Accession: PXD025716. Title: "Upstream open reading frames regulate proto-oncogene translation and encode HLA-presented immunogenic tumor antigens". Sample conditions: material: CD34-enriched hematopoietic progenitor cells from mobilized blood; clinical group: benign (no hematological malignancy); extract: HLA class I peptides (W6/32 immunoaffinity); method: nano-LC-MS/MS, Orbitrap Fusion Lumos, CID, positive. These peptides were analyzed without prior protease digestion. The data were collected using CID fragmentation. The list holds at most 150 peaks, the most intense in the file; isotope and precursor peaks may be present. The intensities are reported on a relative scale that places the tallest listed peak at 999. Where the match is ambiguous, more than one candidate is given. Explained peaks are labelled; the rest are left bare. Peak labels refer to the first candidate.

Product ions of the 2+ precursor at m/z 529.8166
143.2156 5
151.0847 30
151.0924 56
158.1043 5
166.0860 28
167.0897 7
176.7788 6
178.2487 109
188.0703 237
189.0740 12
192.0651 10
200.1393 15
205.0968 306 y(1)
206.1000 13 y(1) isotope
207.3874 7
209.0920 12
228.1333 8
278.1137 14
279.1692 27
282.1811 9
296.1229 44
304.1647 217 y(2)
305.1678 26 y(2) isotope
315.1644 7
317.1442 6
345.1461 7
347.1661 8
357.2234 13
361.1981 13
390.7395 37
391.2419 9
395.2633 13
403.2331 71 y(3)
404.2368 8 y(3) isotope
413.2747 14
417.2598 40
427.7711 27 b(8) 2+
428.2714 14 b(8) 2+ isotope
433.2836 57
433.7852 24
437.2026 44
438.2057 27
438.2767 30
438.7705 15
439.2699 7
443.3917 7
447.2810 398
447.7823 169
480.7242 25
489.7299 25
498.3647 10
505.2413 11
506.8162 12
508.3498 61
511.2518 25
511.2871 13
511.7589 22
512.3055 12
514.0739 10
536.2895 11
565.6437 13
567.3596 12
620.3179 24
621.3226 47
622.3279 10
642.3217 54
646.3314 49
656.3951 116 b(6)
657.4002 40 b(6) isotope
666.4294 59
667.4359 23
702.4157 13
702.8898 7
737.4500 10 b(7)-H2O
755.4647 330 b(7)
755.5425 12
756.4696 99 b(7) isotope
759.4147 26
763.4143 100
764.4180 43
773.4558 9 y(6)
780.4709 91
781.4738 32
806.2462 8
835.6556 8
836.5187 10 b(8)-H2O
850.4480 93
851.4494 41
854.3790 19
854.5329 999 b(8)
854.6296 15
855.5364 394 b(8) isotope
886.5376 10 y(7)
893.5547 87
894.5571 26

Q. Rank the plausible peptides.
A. ATIKEIVVW
Confidence: 0.99

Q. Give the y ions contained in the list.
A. y1, y2, y3, y6 and y7.

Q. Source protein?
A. Fidgetin-like protein 1 (FIGNL1, Q6PIW4), residues 411 to 419.